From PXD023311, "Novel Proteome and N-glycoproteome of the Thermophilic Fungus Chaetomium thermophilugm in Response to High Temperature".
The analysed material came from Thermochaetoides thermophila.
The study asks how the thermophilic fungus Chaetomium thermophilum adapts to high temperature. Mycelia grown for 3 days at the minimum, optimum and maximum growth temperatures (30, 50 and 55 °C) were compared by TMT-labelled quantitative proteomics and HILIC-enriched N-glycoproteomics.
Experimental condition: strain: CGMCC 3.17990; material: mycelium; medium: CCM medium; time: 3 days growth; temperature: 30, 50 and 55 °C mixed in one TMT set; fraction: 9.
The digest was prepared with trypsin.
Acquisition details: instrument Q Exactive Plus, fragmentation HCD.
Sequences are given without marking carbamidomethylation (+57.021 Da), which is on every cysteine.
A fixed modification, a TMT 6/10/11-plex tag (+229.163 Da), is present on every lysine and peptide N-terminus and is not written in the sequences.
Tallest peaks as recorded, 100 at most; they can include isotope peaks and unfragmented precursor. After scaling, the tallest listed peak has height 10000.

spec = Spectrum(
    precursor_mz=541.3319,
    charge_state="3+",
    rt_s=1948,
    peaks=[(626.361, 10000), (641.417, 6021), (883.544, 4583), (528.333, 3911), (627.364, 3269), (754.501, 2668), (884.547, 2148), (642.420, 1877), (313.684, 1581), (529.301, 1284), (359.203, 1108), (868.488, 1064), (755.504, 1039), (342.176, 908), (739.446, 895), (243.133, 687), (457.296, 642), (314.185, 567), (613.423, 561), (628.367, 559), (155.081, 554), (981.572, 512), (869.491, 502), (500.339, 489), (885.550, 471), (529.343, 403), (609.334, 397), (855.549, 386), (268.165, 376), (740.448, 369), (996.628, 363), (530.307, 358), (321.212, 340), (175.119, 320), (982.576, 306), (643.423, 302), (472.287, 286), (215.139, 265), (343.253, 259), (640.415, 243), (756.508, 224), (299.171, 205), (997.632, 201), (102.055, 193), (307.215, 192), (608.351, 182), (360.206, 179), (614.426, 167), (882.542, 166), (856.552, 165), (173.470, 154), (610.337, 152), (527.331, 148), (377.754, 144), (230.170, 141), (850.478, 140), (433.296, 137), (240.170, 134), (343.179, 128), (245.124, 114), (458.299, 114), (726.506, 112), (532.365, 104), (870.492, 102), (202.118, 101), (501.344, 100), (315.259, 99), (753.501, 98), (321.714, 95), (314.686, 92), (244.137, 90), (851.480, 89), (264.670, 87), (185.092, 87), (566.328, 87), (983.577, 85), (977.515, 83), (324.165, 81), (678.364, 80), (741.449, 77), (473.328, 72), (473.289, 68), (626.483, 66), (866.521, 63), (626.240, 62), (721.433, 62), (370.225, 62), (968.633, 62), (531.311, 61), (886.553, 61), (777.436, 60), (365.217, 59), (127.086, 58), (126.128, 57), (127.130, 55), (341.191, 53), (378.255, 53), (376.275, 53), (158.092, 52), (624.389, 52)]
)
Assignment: INAIIELPGLPSR (very strong)
Calculated mass: 1620.9766 Da; Explained intensity: 92%; Cleavages seen: 10 of 12; Measured neutral mass: 1620.974 Da; Order taken from the database: P8-G9, P11-S12
Fragment matches:
102.055: immonium E
126.128: tag reporter
127.086: int(PG-28)
127.130: tag reporter
155.081: int(PG)
158.092: y1-17
175.119: y1
185.092: int(PS)
215.139: int(IE-28)
230.170: whole tag
243.133: int(IE)
244.137: int(IE) 13C
245.124: y2-17
268.165: int(LPG)
299.171: int(NAI)
313.684: y6^2+
314.185: y6^2+ 13C
314.686: y6^2+ 13C2
315.259: a1
341.191: y3-18
342.176: y3-17
343.179: y3-17 13C
343.253: b1
359.203: y3
360.206: y3 13C
365.217: int(PGLP)
370.225: y7^2+
457.296: b2
458.299: b2 13C
472.287: y4
473.289: y4 13C
500.339: a3
501.344: a3 13C
528.333: b3
608.351: y6-18
609.334: y6-17
610.337: y6-17 13C
613.423: a4
614.426: a4 13C
624.389: b4-17
626.361: y6
627.364: y6 13C
628.367: y6 13C2
641.417: b4
642.420: b4 13C
643.423: b4 13C2
721.433: y7-18
726.506: a5
739.446: y7
740.448: y7 13C
741.449: y7 13C2
754.501: b5
755.504: b5 13C
756.508: b5 13C2
850.478: y8-18
851.480: y8-18 13C
855.549: a6
856.552: a6 13C
866.521: b6-17
868.488: y8
869.491: y8 13C
870.492: y8 13C2
883.544: b6
884.547: b6 13C
885.550: b6 13C2
886.553: b6 13C3
968.633: a7
981.572: y9
982.576: y9 13C
983.577: y9 13C2
996.628: b7
997.632: b7 13C